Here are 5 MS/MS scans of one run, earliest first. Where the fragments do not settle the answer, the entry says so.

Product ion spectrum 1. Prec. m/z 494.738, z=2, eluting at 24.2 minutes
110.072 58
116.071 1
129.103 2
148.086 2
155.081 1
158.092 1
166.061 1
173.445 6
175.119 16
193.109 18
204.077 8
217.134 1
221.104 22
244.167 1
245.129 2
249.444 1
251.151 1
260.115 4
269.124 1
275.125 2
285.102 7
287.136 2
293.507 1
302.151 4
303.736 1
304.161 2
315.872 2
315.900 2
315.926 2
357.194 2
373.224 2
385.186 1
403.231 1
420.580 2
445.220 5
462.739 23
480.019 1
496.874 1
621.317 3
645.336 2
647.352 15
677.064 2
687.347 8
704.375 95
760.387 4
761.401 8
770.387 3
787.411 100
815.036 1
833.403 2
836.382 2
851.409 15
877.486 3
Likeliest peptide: HM[Oxidation]GPFVER, 0.98
Theoretical neutral mass: 987.4596 Da
Share of listed intensity explained: 80%
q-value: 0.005
Protein's organism: Homo sapiens
Neutral mass: 987.461 Da
Fragment ions: y1 (175.119), y2 (304.161), y3 (403.231), y5 (647.352), y6 (704.375), y7 (851.409), b2 (285.102), y1-NH3 (158.092), y2-NH3 (287.136), y6-NH3 (687.347), y7-CH4SO (787.411), y7-H2O (833.403), b2-CH4SO (221.104), b6-CH4SO (621.317), precursor-CH4SO^2 (462.739), int(GP) (155.081), int(PF-CO) (217.134), int(PF) (245.129), int(GPF) (302.151), imm. H (110.072)

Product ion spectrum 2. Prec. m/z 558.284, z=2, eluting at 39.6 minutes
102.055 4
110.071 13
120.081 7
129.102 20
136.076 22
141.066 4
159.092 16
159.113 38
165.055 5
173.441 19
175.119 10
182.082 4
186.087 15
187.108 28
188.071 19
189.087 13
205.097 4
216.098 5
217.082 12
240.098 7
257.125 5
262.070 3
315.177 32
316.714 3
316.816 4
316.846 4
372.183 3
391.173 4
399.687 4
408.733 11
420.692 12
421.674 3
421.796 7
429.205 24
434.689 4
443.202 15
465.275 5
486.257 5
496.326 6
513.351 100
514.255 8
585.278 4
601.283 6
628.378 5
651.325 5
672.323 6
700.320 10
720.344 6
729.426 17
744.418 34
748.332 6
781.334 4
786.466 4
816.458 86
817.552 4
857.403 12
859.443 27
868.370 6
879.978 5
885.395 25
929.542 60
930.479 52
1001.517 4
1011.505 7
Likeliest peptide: NAADGRYHVL, 0.99
Theoretical neutral mass: 1114.5520 Da
Share of listed intensity explained: 29%
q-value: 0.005
Protein's organism: Homo sapiens
Neutral mass: 1114.553 Da
Fragment ions: y6 (744.418), y7 (859.443), y8 (930.479), y9 (1001.517), b2 (186.087), b3 (257.125), b6 (585.278), b7 (748.332), b8 (885.395), b8^2 (443.202), b3-NH3 (240.098), b8-NH3 (868.370), b8-NH3^2 (434.689), a7 (720.344), a8 (857.403), int(GRYH) (514.255), imm. H (110.071), imm. Y (136.076)

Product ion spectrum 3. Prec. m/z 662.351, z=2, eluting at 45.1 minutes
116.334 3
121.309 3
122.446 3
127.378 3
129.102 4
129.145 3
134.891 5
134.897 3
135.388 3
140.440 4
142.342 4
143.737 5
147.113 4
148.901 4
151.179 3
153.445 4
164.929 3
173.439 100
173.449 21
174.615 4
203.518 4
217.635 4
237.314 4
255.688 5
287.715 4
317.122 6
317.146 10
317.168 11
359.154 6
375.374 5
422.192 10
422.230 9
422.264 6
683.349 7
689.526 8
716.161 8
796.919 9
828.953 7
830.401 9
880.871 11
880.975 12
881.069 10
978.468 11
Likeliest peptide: unassigned
Neutral mass: 1322.687 Da

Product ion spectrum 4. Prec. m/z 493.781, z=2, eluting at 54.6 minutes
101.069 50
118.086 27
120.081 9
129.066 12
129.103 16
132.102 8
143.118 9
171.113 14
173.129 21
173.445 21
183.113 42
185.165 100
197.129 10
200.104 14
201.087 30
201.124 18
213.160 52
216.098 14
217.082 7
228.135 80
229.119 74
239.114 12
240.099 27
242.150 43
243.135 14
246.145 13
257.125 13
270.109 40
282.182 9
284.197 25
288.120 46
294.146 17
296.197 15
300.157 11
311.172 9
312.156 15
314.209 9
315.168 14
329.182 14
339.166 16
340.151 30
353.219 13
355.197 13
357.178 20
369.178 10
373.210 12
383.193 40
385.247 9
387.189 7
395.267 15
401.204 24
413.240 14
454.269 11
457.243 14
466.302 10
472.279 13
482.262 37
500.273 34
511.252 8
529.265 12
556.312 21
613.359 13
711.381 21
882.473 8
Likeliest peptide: IVAESLQQV, 0.85 or LSEAVLQQV, 0.15
Theoretical neutral mass: 985.5444 Da
Share of listed intensity explained: 50%
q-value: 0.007
Protein's organism: Homo sapiens
Neutral mass: 985.547 Da
Fragment ions, assuming the first: y1 (118.086), y2 (246.145), b2 (213.160), b3 (284.197), b4 (413.240), b5 (500.273), b6 (613.359), y2-H2O (228.135), y2-NH3 (229.119), y3-NH3 (357.178), y5-H2O (556.312), b5-H2O (482.262), a2 (185.165), a4 (385.247), a5 (472.279), int(AES-H2O) (270.109), int(AES) (288.120), int(VAE) (300.157), int(SLQ-H2O) (311.172), int(SLQ) (329.182), int(VAES) (387.189), int(AESL) (401.204), int(SLQQ) (457.243)

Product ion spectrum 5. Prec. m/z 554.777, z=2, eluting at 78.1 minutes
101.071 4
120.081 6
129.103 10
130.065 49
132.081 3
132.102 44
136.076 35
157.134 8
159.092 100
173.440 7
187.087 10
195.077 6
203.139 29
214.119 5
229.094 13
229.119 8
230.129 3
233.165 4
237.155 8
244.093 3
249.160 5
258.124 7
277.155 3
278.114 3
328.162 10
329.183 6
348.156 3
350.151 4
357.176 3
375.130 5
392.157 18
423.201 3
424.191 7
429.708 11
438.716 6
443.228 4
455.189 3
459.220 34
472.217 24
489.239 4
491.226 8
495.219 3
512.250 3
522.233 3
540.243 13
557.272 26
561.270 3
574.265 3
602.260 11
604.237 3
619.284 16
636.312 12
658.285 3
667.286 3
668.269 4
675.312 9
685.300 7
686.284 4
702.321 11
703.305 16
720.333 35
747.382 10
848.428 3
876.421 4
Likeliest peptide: TQVNNYWAL, 0.95
Theoretical neutral mass: 1107.5349 Da
Share of listed intensity explained: 54%
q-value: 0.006
Protein's organism: Homo sapiens
Neutral mass: 1107.539 Da
Fragment ions: y1 (132.102), y2 (203.139), b3 (329.183), b4 (443.228), b5 (557.272), b6 (720.333), b5-NH3 (540.243), b6-H2O (702.321), b6-NH3 (703.305), int(VN) (214.119), int(NN) (229.094), int(WA-CO) (230.129), int(WA) (258.124), int(NY) (278.114), int(VNN) (328.162), int(YW) (350.151), int(NNY) (392.157), int(VNNY) (491.226), imm. Q (101.071), imm. Y (136.076), imm. W (159.092)

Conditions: The sample under study is from Homo sapiens. Measurement was carried out with no protease digestion. Mass spectrometer used: Orbitrap Fusion.